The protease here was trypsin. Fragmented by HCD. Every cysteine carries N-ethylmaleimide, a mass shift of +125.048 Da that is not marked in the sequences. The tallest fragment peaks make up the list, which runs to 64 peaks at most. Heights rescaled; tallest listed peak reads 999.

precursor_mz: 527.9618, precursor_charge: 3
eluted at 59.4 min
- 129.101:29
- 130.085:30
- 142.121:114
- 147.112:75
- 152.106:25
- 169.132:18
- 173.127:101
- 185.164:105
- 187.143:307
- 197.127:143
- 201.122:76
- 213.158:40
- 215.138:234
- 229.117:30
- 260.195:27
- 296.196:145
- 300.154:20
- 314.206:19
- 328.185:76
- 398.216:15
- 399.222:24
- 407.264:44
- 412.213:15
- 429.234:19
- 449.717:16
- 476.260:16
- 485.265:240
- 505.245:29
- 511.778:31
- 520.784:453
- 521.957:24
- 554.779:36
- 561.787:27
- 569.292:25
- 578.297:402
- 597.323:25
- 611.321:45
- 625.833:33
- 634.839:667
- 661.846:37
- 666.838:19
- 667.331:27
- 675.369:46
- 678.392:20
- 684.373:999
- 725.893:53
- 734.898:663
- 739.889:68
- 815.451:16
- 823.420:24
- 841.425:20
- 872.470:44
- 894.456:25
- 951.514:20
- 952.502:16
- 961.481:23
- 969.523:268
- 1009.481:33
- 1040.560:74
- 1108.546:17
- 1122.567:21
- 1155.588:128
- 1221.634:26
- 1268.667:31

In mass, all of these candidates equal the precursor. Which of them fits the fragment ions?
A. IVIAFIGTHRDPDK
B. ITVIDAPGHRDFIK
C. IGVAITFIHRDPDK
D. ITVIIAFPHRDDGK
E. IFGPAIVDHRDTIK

Answer: B

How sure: almost certain, 99%
Peak identities:
129.101 y1-H2O
130.085 y1-NH3
147.112 y1
173.127 internal TV-CO
185.164 internal VI-CO
187.143 a2
197.127 b2-H2O
201.122 internal TV
213.158 internal VI
215.138 b2
229.117 internal ID
260.195 y2
296.196 b3-H2O
300.154 internal IDA
314.206 b3
328.185 internal VID
399.222 y6-H2O²⁺
407.264 y3
429.234 internal TVID
476.260 y8-H2O²⁺
485.265 y8²⁺
511.778 y9-H2O²⁺
520.784 y9²⁺
521.957 precursor-H2O³⁺
569.292 y10-H2O²⁺
578.297 y10²⁺
625.833 y11-H2O²⁺
634.839 y11²⁺
661.846 b12²⁺
675.369 y12-H2O²⁺
678.392 y5
684.373 y12²⁺
725.893 y13-H2O²⁺
734.898 y13²⁺
815.451 y6
872.470 y7
951.514 y8-H2O
952.502 y8-NH3
969.523 y8
1040.560 y9
1155.588 y10
1268.667 y11